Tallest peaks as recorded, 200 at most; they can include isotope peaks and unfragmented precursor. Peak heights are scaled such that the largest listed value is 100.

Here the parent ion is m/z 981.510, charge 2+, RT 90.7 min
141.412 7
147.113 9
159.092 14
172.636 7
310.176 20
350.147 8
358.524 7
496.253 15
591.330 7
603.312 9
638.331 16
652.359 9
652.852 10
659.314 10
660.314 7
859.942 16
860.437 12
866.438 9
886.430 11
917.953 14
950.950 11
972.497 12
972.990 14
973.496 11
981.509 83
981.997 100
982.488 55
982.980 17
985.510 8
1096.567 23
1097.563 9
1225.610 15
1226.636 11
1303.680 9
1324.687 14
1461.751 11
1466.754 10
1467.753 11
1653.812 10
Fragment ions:
* 147.113 = y1
* 310.176 = y2
* 496.253 = y3
* 659.314 = y4
* 886.430 = y7
* 1096.567 = y9
* 1225.610 = y10
* 1324.687 = y11
* 1461.751 = y12
* 859.942 = y15^2
* 638.331 = b6
* 866.438 = b8
* 1303.680 = b13
* 652.359 = b13^2
* 1466.754 = b14
* 972.497 = precursor-H2O^2
* 981.509 = precursor^2
* 350.147 = internal YW
* 159.092 = immonium W
* 660.314 = y4 isotope
* 860.437 = y15^2 isotope
* 1097.563 = y9 isotope
* 1467.753 = b14 isotope
Match: KDGSLHVEPIAGVYWYK
Estimated probability: 99%
Modified residues: none
Theoretical neutral mass: 1961.0047 Da
Intensity explained: 54%
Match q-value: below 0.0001
Taxon: Bacillus atrophaeus
Observed mass: 1961.005 Da
Order not fixed by the main ion series: K1-D2, G3-L5, P9-I10, A11-V13

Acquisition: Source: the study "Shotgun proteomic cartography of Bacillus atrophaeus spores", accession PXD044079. The sample is from Bacillus atrophaeus ATCC 9372. Sample conditions: strain: ATCC 9372; material: spores; extract: SDS-PAGE single band, trypsin digest. The digesting enzyme was trypsin. Measured on Q Exactive HF.